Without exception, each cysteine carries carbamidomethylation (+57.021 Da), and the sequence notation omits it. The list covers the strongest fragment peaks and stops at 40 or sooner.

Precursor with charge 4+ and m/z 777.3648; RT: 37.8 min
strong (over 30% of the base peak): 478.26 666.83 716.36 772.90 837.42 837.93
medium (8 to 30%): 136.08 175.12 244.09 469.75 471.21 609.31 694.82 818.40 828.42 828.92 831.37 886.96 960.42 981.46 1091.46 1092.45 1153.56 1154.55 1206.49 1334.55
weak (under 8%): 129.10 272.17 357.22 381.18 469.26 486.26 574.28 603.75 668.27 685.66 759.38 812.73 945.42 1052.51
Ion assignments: 175.12 y1, 478.26 y7++, 609.31 y9++, 666.83 y10++, 772.90 y12++, 837.42 y13++, 886.96 y14++, 357.22 b3, 486.26 b4, 831.37 b7, 960.42 b8, 1091.46 b9, 1206.49 b10, 603.75 b10++, 1334.55 b11, 945.42 b16++, 469.26 y7-H2O++, 469.75 y7-NH3++, 828.42 y13-H2O++, 828.92 y13-NH3++, 244.09 int(DQ), 837.93 y13++ isotope
Peptide matches:
  KEVEETDEMDQVELVDFDPNQERRR (99%)
Theoretical neutral mass: 3105.4309 Da
Mass error: -0.3 ppm
Explained intensity: 71%
Protein's organism: Homo sapiens
Precursor neutral mass: 3105.430 Da

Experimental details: Source organism: Homo sapiens. Digestion protease: trypsin. Fragmented by HCD.